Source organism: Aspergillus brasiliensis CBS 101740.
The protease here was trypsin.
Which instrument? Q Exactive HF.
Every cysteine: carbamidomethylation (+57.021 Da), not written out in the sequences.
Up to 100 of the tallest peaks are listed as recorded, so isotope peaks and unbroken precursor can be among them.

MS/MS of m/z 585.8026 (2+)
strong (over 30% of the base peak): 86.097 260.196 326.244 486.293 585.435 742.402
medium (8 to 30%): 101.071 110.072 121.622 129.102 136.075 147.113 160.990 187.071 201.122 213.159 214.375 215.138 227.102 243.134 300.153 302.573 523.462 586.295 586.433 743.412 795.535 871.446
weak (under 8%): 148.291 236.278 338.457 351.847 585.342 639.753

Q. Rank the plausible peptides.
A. ADIEGAQPELK, 99%

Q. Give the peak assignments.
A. L/I immonium 86.097, Q immonium 101.071, y1-H2O 129.102, y1 147.113, b2 187.071, int. IE-CO 215.138, int. PE 227.102, int. IE 243.134, y2 260.196, b3 300.153, y4 486.293, y7 742.402, y7 isotope 743.412, y8 871.446